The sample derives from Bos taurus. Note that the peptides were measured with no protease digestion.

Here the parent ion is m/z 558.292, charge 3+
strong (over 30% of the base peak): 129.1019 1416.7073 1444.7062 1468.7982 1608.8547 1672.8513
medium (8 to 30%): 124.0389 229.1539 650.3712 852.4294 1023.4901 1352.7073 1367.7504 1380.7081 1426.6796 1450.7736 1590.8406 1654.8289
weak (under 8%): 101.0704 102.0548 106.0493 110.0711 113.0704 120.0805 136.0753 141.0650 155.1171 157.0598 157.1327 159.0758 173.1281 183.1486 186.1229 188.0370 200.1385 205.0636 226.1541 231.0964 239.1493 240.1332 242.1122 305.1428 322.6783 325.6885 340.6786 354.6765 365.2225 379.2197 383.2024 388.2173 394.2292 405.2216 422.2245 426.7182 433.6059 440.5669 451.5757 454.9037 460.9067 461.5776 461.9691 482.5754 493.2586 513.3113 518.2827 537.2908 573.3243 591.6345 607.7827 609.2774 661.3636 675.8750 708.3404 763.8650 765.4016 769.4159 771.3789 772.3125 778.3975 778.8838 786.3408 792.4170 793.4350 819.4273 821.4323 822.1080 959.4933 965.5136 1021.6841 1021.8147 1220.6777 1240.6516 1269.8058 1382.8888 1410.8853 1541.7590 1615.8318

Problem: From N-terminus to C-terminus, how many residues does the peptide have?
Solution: Residues: 15.

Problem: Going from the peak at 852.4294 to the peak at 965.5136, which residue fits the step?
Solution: Difference 113.0842, in line with leucine or isoleucine (L/I) (residue mass 113.0841).

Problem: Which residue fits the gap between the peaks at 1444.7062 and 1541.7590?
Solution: gap=97.0528; residue=proline (P); residue mass=97.0528

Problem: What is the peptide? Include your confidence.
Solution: GM(ox)TFRVLSDHRGAPI (0.99)

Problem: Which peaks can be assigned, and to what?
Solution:
- y2+, 229.1539
- y5+, 513.3113
- y6+, 650.3712
- y6++, 325.6885
- y7+, 765.4016
- y7++, 383.2024
- y8+, 852.4294
- y8++, 426.7182
- y9+, 965.5136
- y11+, 1220.6777
- y12+, 1367.7504
- y13+, 1468.7982
- y14+, 1615.8318
- b2+, 205.0636
- b5+, 609.2774
- b5++, 305.1428
- b6+, 708.3404
- b6++, 354.6765
- b7+, 821.4323
- b9+, 1023.4901
- b13+, 1444.7062
- b14+, 1541.7590
- b14++, 771.3789
- y13-H2O+, 1450.7736
- b2-CH4SO+, 141.0650
- b3-CH4SO+, 242.1122
- b9-CH4SO+, 959.4933
- b13-CH4SO+, 1380.7081
- a7+, 793.4350
- a13+, 1416.7073
- precursor+, 1672.8513
- int. TFR, 405.2216
- int. HRGA, 422.2245
- imm H, 110.0711
- imm F, 120.0805

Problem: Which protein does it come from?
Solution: WD repeat domain 90 (WDR90, A0ABI0NNF1), residues 1699 to 1713.

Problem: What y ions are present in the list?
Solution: y2, y5, y6, y7, y8, y9, y11, y12, y13 and y14.

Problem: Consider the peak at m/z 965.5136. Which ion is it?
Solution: m/z: 965.5136 | Ion: y9+ | Description: the last 9 residues (LSDHRGAPI), charge 1+

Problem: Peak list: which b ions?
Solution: b2, b5, b6, b7, b9, b13 and b14.